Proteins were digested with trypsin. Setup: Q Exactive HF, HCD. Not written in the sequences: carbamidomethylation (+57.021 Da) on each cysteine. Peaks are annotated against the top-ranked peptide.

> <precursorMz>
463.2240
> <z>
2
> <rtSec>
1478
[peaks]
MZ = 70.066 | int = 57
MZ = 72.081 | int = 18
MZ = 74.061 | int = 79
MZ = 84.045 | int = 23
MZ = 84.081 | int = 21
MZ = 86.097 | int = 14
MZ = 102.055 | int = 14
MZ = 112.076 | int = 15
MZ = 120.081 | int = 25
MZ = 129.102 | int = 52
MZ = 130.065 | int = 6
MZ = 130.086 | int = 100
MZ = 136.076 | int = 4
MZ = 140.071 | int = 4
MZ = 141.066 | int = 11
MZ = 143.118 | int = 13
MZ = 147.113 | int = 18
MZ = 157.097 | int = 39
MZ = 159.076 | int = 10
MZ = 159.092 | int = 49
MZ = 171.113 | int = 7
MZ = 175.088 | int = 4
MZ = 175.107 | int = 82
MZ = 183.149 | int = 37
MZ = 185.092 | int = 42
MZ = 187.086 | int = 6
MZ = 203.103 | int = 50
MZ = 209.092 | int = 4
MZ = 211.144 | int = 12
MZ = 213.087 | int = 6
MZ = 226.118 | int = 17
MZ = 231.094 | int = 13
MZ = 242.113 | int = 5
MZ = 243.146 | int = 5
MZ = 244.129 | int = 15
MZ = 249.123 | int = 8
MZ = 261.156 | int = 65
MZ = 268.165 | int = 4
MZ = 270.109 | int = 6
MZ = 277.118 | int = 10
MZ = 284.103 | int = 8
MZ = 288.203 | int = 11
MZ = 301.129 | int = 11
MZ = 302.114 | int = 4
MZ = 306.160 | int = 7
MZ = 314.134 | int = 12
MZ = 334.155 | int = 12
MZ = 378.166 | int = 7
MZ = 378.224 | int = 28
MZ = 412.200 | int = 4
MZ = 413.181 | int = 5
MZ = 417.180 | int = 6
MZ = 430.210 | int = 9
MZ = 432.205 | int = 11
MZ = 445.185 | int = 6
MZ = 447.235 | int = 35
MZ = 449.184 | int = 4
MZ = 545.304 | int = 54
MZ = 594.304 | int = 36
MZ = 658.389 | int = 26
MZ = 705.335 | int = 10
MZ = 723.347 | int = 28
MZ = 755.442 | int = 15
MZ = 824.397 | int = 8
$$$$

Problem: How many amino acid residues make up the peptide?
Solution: Residues: 7.

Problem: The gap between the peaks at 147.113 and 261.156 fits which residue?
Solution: Taking the difference yields 114.043, in agreement with asparagine (N), residue mass 114.043.

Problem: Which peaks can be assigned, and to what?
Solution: y1 +K (147.11); y2 +N (261.16); y3 +W (447.24); y4 +F (594.30); y5 +E (723.35); y6 +T (824.40); b2 +TT (203.10); y1-18 (129.10); y1-17 (130.09); y2-18 (243.15); y2-17 (244.13); y3-17 (430.21); y5-18 (705.34); b2-18 (185.09); b3-18 (314.13); a1 (74.06); a2 (175.11); EF-28 internal (249.12); EF internal (277.12); WN internal (301.13); FW-28 internal (306.16); FW internal (334.16); TEF internal (378.17); imm(E-18) (84.05); imm(K-17) (84.08); imm(E) (102.06); imm(F) (120.08); imm(W) (159.09)

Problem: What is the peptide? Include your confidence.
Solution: TTEFWNK
How sure: 0.99
Probably mixed in: VAPLGAELR [z=2] - b2 (171.11); b3 (268.17); y2 (288.20); y5 (545.30); y6 (658.39); y7 (755.44)